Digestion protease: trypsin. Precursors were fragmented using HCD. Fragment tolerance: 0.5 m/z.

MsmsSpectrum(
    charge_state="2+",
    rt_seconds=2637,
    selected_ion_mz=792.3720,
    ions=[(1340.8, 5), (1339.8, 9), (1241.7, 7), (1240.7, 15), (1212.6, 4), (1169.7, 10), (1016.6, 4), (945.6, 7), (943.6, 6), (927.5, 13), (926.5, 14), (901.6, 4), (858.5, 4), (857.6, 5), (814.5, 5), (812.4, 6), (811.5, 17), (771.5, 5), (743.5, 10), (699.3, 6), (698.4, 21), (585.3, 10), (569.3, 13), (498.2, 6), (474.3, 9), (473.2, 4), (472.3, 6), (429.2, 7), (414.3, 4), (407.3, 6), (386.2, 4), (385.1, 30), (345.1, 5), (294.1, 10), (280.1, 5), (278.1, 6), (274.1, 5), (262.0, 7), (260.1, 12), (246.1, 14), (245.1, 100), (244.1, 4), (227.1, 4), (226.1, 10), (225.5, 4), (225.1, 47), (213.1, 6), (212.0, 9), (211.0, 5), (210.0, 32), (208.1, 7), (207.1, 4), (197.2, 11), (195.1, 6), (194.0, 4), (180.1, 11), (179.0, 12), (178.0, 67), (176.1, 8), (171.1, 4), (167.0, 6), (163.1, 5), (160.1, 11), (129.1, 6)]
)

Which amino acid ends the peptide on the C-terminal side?
Glutamate, symbol E.

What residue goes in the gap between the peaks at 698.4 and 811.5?
The spacing of 113.1 matches leucine or isoleucine (L/I), whose residue mass is 113.1.

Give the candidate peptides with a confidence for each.
SHC[Carbamidomethyl]IAEIDKDAVPE (confidence 0.99)

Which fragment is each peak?
197.2 is a2+; 207.1 is b2-H2O+; 225.1 is b2+; 245.1 is y2+; 385.1 is b3+; 386.2 is b3+ iso1; 498.2 is b4+; 569.3 is b5+; 585.3 is b10++; 698.4 is b6+; 699.3 is b6+ iso1; 811.5 is b7+; 812.4 is b7+ iso1; 926.5 is b8+; 1169.7 is b10+; 1212.6 is a11+; 1240.7 is b11+; 1241.7 is b11+ iso1; 1339.8 is b12+; 1340.8 is b12+ iso1

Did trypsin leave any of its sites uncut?
No cut occurred after K9, so the count is 1.

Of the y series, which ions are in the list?
y2.